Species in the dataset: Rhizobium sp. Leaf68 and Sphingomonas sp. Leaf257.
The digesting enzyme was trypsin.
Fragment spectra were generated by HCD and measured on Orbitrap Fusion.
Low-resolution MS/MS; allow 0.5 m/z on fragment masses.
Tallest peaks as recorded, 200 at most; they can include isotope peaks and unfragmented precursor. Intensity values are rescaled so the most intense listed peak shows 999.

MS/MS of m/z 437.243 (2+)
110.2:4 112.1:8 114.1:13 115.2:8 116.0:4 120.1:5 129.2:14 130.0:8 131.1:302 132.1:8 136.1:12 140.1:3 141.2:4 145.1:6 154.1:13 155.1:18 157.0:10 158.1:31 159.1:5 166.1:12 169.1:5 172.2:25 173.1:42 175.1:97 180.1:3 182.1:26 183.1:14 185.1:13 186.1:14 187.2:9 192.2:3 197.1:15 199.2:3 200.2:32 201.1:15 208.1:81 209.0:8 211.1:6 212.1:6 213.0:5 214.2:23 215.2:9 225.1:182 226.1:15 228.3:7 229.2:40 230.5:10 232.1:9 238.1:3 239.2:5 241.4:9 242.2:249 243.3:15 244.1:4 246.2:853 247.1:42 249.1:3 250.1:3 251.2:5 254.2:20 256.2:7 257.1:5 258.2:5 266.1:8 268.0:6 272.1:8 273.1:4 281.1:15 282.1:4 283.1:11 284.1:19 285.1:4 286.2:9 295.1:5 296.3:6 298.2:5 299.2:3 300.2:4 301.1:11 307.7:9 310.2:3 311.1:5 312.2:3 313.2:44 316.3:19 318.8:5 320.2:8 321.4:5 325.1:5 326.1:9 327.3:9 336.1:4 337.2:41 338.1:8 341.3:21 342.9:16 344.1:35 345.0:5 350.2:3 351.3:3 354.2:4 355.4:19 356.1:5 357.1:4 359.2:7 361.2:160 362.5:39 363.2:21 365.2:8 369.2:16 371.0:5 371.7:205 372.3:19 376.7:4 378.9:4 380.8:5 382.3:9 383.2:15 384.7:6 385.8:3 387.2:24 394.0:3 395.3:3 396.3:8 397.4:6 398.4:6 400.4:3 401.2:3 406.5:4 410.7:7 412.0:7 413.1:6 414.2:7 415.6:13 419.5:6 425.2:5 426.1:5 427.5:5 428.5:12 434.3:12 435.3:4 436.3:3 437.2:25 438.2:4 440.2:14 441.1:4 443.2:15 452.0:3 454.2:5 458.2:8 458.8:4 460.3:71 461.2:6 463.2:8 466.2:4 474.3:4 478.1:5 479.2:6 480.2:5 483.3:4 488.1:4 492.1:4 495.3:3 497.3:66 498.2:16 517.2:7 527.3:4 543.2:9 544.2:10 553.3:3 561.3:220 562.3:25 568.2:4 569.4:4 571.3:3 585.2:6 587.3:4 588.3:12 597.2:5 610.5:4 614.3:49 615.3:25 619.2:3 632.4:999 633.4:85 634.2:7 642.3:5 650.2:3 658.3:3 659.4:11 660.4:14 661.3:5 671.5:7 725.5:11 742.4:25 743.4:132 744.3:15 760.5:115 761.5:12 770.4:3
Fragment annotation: y1 +R = 175.1; y2 +A = 246.2; y3 +D = 361.2; y4 +V = 460.3; y5 +T = 561.3; y6 +A = 632.4; y7 +Q = 760.5; b2 +IQ = 242.2; b3 +A = 313.2; y1-NH3 = 158.1; y2-NH3 = 229.2; y3-NH3 = 344.1; y6-H2O = 614.3; y7-H2O = 742.4; y7-NH3 = 743.4; y7-H2O^2+ = 371.7; b2-NH3 = 225.1; a2 = 214.2; y4 M+1 = 461.2; y5 M+1 = 562.3; y6 M+1 = 633.4; y7-NH3 M+1 = 744.3; y7 M+1 = 761.5
Best candidate: IQATVDAR
Match probability: 0.99
Next best: none
Mods: none
Calculated monoisotopic mass: 872.4716 Da
Bond coverage: 7 of 7
Measured neutral mass: 872.471 Da